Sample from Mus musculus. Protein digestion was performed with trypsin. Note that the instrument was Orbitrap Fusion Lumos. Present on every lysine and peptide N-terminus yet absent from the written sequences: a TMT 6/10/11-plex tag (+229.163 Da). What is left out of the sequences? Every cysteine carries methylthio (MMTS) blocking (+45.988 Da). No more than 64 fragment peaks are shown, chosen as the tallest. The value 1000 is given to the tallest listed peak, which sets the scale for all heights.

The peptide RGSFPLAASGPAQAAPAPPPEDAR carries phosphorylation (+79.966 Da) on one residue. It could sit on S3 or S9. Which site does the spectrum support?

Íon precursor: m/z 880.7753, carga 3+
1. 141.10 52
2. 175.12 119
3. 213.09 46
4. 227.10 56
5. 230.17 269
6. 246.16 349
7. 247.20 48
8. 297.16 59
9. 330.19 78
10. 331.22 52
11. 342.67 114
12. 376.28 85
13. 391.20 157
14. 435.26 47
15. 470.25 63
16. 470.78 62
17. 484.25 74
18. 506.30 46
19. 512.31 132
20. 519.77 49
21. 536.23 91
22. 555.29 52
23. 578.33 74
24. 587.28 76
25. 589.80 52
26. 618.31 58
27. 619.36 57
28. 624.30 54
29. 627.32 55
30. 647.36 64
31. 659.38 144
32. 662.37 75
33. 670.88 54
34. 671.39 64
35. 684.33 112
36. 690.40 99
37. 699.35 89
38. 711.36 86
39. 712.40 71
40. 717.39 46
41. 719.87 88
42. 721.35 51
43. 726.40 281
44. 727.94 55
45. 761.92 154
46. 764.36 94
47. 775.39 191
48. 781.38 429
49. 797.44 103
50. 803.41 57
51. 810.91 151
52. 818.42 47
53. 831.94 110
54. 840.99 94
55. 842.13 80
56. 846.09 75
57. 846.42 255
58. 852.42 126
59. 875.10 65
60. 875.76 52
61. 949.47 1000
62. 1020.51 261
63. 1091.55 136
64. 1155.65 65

S3 accounts for b6++ at 484.25, b7++ at 519.77 and b8++ at 555.29, which S9 cannot do. Localized to S3: RGS(ph)FPLAASGPAQAAPAPPPEDAR.

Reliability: firm, 99%
Interpreted peaks:
175.12 y1
227.10 int PE
230.17 whole tag
246.16 y2
297.16 int PAQ
330.19 b4-H3PO4++
342.67 y6++
391.20 y7++
435.26 b6-H3PO4++
470.78 b7-H3PO4++
484.25 b6++
506.30 b8-H3PO4++
512.31 b3-H3PO4
519.77 b7++
536.23 int PPPED
555.29 b8++
578.33 b10-H3PO4++
587.28 y5
589.80 b9-H2O++
618.31 b10-H2O++
627.32 b10++
659.38 b4-H3PO4
662.37 b12-H3PO4++
684.33 y6
711.36 b12++
726.40 b13-H3PO4++
761.92 b14-H3PO4++
764.36 y7-NH3
775.39 b13++
781.38 y7
797.44 b15-H3PO4++
810.91 b14++
846.42 b15++
852.42 y8
875.10 precursor-NH3+++
949.47 y9
1020.51 y10
1091.55 y11
1155.65 b10-H3PO4